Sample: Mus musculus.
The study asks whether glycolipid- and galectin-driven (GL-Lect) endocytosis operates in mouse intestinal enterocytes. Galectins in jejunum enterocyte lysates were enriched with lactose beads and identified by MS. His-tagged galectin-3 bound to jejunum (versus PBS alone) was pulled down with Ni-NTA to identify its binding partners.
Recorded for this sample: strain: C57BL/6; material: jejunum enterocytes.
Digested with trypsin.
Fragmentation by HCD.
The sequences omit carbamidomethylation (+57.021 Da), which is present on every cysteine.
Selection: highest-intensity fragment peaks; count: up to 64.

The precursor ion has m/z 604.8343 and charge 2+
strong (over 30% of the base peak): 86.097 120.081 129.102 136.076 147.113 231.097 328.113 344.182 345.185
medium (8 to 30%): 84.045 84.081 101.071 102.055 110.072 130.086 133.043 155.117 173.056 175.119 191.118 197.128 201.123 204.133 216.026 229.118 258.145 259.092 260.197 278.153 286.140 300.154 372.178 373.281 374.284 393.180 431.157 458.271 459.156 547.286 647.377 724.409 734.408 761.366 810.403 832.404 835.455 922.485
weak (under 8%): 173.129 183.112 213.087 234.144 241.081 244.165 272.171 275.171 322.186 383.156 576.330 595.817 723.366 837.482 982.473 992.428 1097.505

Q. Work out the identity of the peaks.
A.
ion	m/z
y1	147.113
y2	204.133
y3	275.171
y7	724.409
y8	837.482
b2	259.092
b3	372.178
y1-H2O	129.102
y1-NH3	130.086
y3-NH3	258.145
b2-H2O	241.081
a1	102.055
a2	231.097
a3	344.182
HLA internal	322.186
imm. E-H2O	84.045
imm. K-NH3	84.081
imm. L/I	86.097
imm. Q	101.071
imm. H	110.072

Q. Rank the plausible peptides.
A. EELLAQHLAGK - 0.99
Probably mixed in: DGLSTSATTNLK (2+), giving b2 173.056, y2 260.197, b3 286.140, y5 576.330, y7 734.408, y8 835.455, y9 922.485